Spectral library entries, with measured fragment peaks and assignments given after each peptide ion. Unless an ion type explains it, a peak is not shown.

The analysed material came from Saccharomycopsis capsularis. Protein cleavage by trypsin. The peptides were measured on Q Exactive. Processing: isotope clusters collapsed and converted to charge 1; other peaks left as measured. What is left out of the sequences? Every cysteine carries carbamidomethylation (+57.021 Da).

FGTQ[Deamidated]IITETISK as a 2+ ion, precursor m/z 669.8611
120.081 [100] "immonium F" | 791.448 [67] "y7" | 678.364 [45] "y6" | 904.532 [38] "y8" | 234.145 [37] "y2" |
231.097 [33] "int TQ[Deamidated]" | 205.097 [32] "b2" | 213.087 [24] "int TQ[Deamidated]-H2O" | 306.144 [20] "b3" | 417.177 [20] "b4-H2O" |
448.277 [20] "y4" | 288.137 [18] "b3-H2O" | 326.171 [15] "int TQ[Deamidated]I-H2O" | 1116.613 [14] "y10-H2O" | 314.134 [14] "int TET-H2O" |
129.102 [14] "y1-H2O" | 435.188 [14] "b4" | 577.317 [14] "y5" | 177.102 [13] "a2" | 203.102 [12] "int TQ[Deamidated]-CO" |
147.113 [12] "y1" | 347.229 [11] "y3" | 332.146 [11] "int TET" | 159.077 [9] "int GT" | 197.128 [9] "int IT-H2O" |
1033.572 [9] "y9" | 215.139 [9] "int IT" | 445.228 [9] "int ITET" | 216.134 [8] "y2-H2O" | 141.066 [7] "int GT-H2O" |
344.183 [7] "int TQ[Deamidated]I" | 243.134 [7] "int Q[Deamidated]I" | 520.277 [7] "a5" | 130.086 [6] "y1-NH3" | 401.203 [6] "int GTQ[Deamidated]I" |
1191.636 [6] "y11" | 102.055 [5] "immonium E" | 199.180 [5] "int II-CO" | 187.145 [4] "int IT-CO" | 587.319 [3] "y11-H2O++" |
660.354 [3] "y6-H2O" | 227.176 [3] "int II" | 773.440 [2] "y7-H2O" | 201.124 [2] "int IS" | 548.271 [2] "b5" |
131.082 [2] "int GT-CO" | 1015.568 [1] "y9-H2O"
Match confidence: high